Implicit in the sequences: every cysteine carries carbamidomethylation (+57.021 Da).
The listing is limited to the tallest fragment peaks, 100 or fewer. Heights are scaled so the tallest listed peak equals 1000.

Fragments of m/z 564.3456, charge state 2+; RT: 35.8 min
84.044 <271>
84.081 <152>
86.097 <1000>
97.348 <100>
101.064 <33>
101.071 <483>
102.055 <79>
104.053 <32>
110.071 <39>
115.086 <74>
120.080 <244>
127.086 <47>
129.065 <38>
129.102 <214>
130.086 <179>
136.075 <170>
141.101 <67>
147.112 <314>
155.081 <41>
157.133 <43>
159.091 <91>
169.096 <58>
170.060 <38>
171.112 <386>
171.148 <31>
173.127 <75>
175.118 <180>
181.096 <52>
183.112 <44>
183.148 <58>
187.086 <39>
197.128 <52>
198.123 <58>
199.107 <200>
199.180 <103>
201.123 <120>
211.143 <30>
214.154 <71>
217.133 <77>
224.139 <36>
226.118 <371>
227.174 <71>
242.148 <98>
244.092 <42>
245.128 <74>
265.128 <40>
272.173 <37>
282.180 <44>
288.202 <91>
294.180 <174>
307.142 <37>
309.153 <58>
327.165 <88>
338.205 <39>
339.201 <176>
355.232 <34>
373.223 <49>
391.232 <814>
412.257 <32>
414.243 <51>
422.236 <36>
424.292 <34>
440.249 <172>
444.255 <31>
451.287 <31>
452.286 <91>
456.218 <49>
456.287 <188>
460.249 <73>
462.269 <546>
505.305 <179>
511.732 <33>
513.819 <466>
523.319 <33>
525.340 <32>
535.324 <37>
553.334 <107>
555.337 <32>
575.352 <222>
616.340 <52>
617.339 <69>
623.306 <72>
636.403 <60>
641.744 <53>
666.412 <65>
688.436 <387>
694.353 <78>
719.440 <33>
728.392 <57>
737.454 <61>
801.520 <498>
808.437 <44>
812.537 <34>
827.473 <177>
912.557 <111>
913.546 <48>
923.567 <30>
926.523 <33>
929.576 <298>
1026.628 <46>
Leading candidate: TPQLLIAPFK (0.99)
Modified residues: none
Molecular formula: C55H90N12O13
Theoretical neutral mass: 1126.6750 Da
Mass error: +1.4 ppm
Cleavages seen: 9 of 9
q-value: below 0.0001
Measured neutral mass: 1126.677 Da
Order not shown by the fragments: none
Annotation: 147.112 y1+, 294.180 y2+, 391.232 y3+, 462.269 y4+, 575.352 y5+, 688.436 y6+, 801.520 y7+, 929.576 y8+, 1026.628 y9+, 513.819 y9++, 199.107 b2+, 327.165 b3+, 440.249 b4+, 553.334 b5+, 666.412 b6+, 737.454 b7+, 129.102 y1-H2O+, 130.086 y1-NH3+, 373.223 y3-H2O+, 444.255 y4-H2O+, 912.557 y8-NH3+, 505.305 y9-NH3++, 181.096 b2-H2O+, 309.153 b3-H2O+, 422.236 b4-H2O+, 535.324 b5-H2O+, 719.440 b7-H2O+, 171.112 a2+, 412.257 a4+, 525.340 a5+, 555.337 precursor-H2O++, 141.101 internal AP-CO, 169.096 internal AP, 198.123 internal PQ-CO, 199.180 internal LL-CO, 214.154 internal QL-CO, 217.133 internal PF-CO, 226.118 internal PQ, 227.174 internal LL, 242.148 internal QL, 245.128 internal PF, 282.180 internal IAP, 339.201 internal PQL, 355.232 internal QLL, 452.286 internal PQLL, 636.403 internal PQLLIA, 84.044 imm Q-NH3, 84.081 imm K-NH3, 86.097 imm L/I, 101.071 imm Q, 120.080 imm F

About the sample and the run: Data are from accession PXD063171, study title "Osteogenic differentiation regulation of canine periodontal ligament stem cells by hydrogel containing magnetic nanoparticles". Sample organism: Canis lupus lupus. The enzyme used for digestion was trypsin. Run on Q Exactive.